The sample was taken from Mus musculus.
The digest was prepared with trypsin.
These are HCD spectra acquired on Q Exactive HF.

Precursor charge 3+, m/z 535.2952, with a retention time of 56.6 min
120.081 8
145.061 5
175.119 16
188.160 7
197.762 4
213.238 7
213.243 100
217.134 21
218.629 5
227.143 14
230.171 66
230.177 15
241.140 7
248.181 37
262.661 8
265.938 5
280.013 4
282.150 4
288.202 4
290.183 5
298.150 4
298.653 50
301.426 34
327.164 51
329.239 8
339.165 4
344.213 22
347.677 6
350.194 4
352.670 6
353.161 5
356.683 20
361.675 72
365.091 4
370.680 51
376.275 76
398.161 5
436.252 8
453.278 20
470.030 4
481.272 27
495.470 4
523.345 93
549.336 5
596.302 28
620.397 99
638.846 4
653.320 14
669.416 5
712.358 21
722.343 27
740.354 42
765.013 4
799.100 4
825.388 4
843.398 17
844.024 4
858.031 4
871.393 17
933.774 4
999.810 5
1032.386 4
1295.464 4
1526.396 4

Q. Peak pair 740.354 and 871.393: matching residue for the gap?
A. With a residue mass of 131.040, methionine (M) matches the gap of 131.039.

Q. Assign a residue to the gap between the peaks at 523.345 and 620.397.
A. The separation is 97.052, consistent with proline (P) at residue mass 97.053.

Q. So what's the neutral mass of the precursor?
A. Applying (m/z − 1.00728) × 3 yields 1602.864 Da.

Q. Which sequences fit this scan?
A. [TMT6plex]-NHN[Deamidated]GSMLPFK[TMT6plex]
Confidence in the match: 99%

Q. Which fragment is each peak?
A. 120.081 immonium F, 145.061 internal GS, 230.171 tag ion, 241.140 b2++, 298.653 b3++, 327.164 b4++, 344.213 b1+, 361.675 b5-H2O++, 370.680 b5++, 376.275 y1+, 453.278 a2+, 481.272 b2+, 523.345 y2+, 596.302 b3+, 620.397 y3+, 653.320 b4+, 712.358 a5+, 722.343 b5-H2O+, 740.354 b5+, 843.398 a6+, 871.393 b6+

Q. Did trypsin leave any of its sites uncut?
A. No missed cleavages.

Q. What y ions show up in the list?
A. y1, y2 and y3.

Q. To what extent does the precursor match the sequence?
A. The m/z calculates to 535.2937, so the error is +2.7 ppm.